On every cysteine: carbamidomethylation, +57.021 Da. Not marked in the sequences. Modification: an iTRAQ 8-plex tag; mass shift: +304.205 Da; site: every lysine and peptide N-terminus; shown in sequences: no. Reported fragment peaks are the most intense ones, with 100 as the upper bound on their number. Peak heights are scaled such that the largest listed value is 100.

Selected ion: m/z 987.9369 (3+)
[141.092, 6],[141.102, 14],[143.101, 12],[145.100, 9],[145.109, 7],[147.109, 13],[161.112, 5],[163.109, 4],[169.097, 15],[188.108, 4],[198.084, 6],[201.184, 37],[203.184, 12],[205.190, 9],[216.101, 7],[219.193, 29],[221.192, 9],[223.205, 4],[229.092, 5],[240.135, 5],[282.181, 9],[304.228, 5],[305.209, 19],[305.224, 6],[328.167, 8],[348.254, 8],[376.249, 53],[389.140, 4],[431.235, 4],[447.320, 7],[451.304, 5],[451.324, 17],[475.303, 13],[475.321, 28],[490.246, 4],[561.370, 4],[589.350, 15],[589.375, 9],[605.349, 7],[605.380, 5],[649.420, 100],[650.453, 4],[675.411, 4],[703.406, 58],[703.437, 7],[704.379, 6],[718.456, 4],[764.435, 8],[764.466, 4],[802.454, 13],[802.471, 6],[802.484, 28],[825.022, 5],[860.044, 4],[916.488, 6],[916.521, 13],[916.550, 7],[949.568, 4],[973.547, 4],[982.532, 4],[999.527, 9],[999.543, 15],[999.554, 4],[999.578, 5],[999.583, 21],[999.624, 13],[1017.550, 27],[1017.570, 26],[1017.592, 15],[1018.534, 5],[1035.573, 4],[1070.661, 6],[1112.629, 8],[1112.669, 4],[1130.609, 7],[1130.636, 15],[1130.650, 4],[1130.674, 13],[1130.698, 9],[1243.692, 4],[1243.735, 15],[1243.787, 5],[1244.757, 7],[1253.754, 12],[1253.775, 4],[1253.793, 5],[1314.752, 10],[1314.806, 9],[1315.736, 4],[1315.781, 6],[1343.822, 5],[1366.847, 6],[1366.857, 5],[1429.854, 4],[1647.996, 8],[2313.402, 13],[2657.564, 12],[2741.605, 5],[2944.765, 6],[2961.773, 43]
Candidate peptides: {"AVNNVNTIIAPALIGKDPTK": "confident, 99%"}
Elemental formula: C112[13C]21H229N34[15N]3O37
Calculated monoisotopic mass: 2960.7791 Da
Error: +3.3 ppm
Share of listed intensity explained: 39%
Bonds covered: 15 of 19
Fragment assignments:
- 649.420: y3
- 703.406: b4
- 376.249: b1
- 475.321: b2
- 1017.570: b7
- 451.324: y1
- 589.350: b3
- 1243.735: b9
- 2313.402: b17
- 916.521: b6
- 1314.752: b10
- 282.181: int IAP
- 1647.996: y10
- 764.435: y4
- 1112.629: b8-H2O
- 348.254: a1
- 447.320: a2
- 802.471: b5
- 1366.847: y7
- 240.135: int APA
- 1253.775: y6
- 999.554: b7-H2O
- 561.370: a3
- 1130.650: b8
- 675.411: y7-NH3^2+
- 860.044: y11^2+

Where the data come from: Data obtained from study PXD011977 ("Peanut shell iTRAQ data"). Sample: Arachis hypogaea. The sample: run type: fraction series; material: shell; extract: high-pH reversed-phase peptide fraction; itraq channels: mixed treatment conditions. Cleavage enzyme: trypsin. The instrument used was TripleTOF 5600.